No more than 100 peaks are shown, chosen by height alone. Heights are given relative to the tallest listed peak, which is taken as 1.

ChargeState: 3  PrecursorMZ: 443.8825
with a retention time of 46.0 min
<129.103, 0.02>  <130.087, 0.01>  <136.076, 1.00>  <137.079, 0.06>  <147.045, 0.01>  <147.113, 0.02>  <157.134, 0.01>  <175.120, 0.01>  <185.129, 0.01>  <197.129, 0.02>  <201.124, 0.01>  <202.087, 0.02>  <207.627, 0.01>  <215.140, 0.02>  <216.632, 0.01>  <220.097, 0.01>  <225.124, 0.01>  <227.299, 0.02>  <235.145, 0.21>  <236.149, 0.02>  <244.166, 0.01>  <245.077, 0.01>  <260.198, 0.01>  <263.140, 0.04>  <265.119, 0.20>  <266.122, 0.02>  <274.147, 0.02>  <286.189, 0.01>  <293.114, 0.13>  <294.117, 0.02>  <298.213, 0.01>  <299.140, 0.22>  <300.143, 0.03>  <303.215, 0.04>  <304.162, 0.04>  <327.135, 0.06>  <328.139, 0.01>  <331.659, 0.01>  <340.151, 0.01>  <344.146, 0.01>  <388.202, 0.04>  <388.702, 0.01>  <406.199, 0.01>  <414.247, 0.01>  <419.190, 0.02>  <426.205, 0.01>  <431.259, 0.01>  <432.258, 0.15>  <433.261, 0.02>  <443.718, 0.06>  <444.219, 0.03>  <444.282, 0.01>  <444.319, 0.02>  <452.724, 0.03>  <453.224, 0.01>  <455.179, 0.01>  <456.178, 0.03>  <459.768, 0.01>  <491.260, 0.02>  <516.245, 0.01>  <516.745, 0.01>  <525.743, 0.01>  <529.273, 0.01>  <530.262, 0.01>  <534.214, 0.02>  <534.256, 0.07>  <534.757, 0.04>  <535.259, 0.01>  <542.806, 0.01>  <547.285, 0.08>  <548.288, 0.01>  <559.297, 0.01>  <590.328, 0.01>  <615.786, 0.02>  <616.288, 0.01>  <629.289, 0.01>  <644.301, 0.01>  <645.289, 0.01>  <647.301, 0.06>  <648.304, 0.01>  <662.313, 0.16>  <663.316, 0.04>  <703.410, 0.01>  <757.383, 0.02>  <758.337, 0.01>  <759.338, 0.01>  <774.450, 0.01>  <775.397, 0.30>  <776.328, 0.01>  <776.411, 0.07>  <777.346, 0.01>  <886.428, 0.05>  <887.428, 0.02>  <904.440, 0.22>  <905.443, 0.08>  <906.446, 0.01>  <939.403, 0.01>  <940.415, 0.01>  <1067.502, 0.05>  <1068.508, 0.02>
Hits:
1) VYYELDDERK: 0.99
Formula: C59H88N14O21 | Precursor mass error: +0.6 ppm | Intensity explained: 85% | Backbone bonds with an ion: 9 of 9 | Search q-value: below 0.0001 | Residues the ladder does not order: none
What each peak is: 129.103 (y1-H2O), 130.087 (y1-NH3), 136.076 (imm Y), 137.079 (imm Y+i), 147.113 (y1), 207.627 (y3-H2O^2), 216.632 (y3^2), 235.145 (a2), 236.149 (a2+i), 245.077 (int DE), 263.140 (b2), 265.119 (int YE-CO), 266.122 (int YE-CO+i), 274.147 (y4^2), 286.189 (y2-NH3), 293.114 (int YE), 294.117 (int YE+i), 299.140 (int YY-CO), 300.143 (int YY-CO+i), 303.215 (y2), 327.135 (int YY), 328.139 (int YY+i), 331.659 (y5^2), 344.146 (int LDD), 388.202 (y6^2), 388.702 (y6^2+i), 406.199 (int YEL), 414.247 (y3-H2O), 426.205 (b3), 432.258 (y3), 433.261 (y3+i), 452.724 (y7^2), 453.224 (y7^2+i), 456.178 (int YYE), 525.743 (y8-NH3^2), 529.273 (y4-H2O), 530.262 (y4-NH3), 534.256 (y8^2), 534.757 (y8^2+i), 535.259 (y8^2+2i), 547.285 (y4), 548.288 (y4+i), 615.786 (y9^2), 616.288 (y9^2+i), 644.301 (y5-H2O), 645.289 (y5-NH3), 662.313 (y5), 663.316 (y5+i), 757.383 (y6-H2O), 775.397 (y6), 886.428 (y7-H2O), 887.428 (y7-H2O+i), 904.440 (y7), 905.443 (y7+i), 906.446 (y7+2i), 1067.502 (y8), 1068.508 (y8+i)

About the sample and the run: Organism of origin: Arabidopsis thaliana. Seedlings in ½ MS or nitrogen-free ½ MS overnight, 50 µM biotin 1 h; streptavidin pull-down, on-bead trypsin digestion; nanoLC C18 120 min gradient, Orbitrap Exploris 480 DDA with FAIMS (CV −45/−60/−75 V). Conditions of this sample: strain: Col-0; material: seedlings, 7-day-old; extract: streptavidin pull-down of biotinylated proteins, on-bead trypsin digest. Proteins were cut into peptides with trypsin. Instrument and fragmentation method: Orbitrap Exploris 480, HCD.